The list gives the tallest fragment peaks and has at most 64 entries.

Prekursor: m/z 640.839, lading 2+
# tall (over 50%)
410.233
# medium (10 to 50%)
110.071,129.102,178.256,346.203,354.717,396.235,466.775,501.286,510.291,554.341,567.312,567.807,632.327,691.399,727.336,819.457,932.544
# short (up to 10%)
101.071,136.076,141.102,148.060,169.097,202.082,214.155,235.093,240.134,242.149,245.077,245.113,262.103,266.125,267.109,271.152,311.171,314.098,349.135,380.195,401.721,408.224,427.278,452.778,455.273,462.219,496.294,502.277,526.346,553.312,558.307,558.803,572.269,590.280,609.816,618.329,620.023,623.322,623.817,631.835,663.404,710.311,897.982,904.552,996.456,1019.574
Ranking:
1) NRALVHQLSNE	0.99
Calculated mass: 1279.6633 Da; Explained intensity: 71%; Bonds covered: 8 of 10; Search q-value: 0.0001; Taxon: Homo sapiens; Measured neutral mass: 1279.663 Da
What each peak is: Imm-Q at 101.071, Imm-H at 110.071, y(1)+ at 148.060, int SN at 202.082, int QL-CO at 214.155, int QL at 242.149, y(2)-NH3+ at 245.077, y(2)+ at 262.103, int HQ at 266.125, b(2)+ at 271.152, b(6)++ at 346.203, y(3)+ at 349.135, b(7)-NH3++ at 401.721, b(7)++ at 410.233, a(4)+ at 427.278, b(4)+ at 455.273, y(4)+ at 462.219, b(8)++ at 466.775, b(9)-H2O++ at 501.286, b(9)++ at 510.291, a(5)+ at 526.346, b(5)+ at 554.341, b(10)-H2O++ at 558.307, b(10)-NH3++ at 558.803, b(10)++ at 567.312, y(5)-H2O+ at 572.269, y(5)+ at 590.280, precursor-H2O++ at 631.835, precursor-NH3++ at 632.327, a(6)+ at 663.404, b(6)+ at 691.399, y(6)-NH3+ at 710.311, y(6)+ at 727.336, b(7)+ at 819.457, a(8)+ at 904.552, b(8)+ at 932.544, b(9)+ at 1019.574

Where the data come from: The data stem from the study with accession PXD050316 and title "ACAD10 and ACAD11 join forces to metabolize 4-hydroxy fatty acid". The biological material was derived from Homo sapiens. Sample details: material: cell lysate affinity pull-down; extract: anti-HA pull-down. Digestion protease: Glu-C. Fragmentation was carried out by HCD, with Orbitrap Fusion Lumos as the instrument.